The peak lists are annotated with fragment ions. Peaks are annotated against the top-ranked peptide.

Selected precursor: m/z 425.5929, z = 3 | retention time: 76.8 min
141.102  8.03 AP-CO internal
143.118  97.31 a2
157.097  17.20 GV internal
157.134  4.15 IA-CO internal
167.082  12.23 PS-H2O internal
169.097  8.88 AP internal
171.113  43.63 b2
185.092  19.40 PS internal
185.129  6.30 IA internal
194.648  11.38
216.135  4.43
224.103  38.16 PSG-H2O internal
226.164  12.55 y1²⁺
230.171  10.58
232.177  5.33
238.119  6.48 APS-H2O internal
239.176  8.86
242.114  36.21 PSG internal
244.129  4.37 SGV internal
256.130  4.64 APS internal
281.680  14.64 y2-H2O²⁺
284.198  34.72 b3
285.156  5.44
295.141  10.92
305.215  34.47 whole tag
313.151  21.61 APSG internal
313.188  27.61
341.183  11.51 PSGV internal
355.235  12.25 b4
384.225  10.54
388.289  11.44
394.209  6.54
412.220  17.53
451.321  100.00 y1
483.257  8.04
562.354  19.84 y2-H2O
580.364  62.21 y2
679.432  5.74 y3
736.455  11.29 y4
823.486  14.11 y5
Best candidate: AVIAPSGVEK(+304.21), high, 99%
Mods: a TMTpro tag on K10
Calculated mass: 1273.7566 Da
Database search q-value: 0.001
From protein: NADH dehydrogenase [ubiquinone] 1 beta subcomplex subunit 11, mitochondrial (Ndufb11, O09111)
Taxon: Mus musculus

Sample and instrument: The analysed material came from Mus musculus. Cortex synaptic (Triton-insoluble) fraction; urea/thiourea extraction, barocycler trypsin digestion, TMTpro 16plex labelling, high-pH reversed-phase fractionation with concatenation; nanoLC C18 on Orbitrap Eclipse with FAIMS (CV -45/-60/-75), HCD MS2. Sample conditions: strain: Ts65Dn x B6C3F1 offspring; material: cerebral cortex synaptic fraction; extract: Triton-insoluble synaptic fraction. Protein digestion was performed with trypsin.